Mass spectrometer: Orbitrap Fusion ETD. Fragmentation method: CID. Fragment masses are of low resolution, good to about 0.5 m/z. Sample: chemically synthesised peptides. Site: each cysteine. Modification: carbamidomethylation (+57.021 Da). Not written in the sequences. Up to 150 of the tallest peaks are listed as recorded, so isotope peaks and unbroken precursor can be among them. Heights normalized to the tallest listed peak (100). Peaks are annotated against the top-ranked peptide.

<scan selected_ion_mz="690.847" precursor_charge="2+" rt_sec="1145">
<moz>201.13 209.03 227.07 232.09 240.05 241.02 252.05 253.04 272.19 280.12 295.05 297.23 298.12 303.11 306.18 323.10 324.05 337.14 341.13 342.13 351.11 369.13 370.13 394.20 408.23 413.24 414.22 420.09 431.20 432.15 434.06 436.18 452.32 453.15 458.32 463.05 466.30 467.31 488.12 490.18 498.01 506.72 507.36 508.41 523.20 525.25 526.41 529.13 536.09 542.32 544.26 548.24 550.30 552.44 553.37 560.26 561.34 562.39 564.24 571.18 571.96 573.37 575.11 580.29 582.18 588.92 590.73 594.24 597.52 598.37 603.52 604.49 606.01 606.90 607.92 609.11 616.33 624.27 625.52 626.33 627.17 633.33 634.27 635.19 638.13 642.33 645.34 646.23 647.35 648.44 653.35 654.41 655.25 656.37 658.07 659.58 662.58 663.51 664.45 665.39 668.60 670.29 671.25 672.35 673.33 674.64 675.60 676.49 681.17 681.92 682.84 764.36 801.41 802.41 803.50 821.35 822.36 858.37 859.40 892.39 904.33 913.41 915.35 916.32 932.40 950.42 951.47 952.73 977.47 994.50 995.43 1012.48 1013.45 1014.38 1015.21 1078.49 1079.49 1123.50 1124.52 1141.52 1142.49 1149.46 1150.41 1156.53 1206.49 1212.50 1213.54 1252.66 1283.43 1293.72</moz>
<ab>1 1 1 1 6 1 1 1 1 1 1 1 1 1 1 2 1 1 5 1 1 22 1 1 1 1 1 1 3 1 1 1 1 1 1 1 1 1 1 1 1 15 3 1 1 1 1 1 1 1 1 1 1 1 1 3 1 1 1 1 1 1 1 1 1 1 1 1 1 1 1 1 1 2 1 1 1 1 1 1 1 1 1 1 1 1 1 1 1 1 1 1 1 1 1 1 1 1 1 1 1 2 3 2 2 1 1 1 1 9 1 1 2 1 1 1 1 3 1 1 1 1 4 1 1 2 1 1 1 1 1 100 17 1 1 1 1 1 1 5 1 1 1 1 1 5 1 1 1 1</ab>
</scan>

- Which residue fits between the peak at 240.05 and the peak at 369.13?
  The separation is 129.08, consistent with glutamate (E) at residue mass 129.04.

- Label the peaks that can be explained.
  - y4, 431.20
- y5 +E, 560.26
- y8 +GLQ, 858.37
- y9 +G, 915.35
- y10 +P, 1012.48
- y10(2+), 506.72
- y11 +E, 1141.52
- y12 +A, 1212.50
- b3 +PAA, 240.05
- b4 +E, 369.13
- y6-NH3, 671.25
- a4, 341.13
- prec-H2O(2+), 681.92
- b4 iso1, 370.13
- y4 iso1, 432.15
- y5 iso1, 561.34
- y8 iso1, 859.40
- y9 iso1, 916.32
- y10 iso1, 1013.45
- y11 iso1, 1142.49
- y12 iso1, 1213.54

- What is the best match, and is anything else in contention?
  PAAEPGGLQEQAGR, probability 99%

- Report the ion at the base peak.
  m/z 1012.48 represents y10, namely the last 10 residues (PGGLQEQAGR), charge 1+.

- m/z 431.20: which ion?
  At m/z 431.20: y4, corresponding to the last 4 residues (QAGR), charge 1+.

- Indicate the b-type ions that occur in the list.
  b3 and b4.

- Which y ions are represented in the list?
  y4, y5, y8, y9, y10, y11 and y12.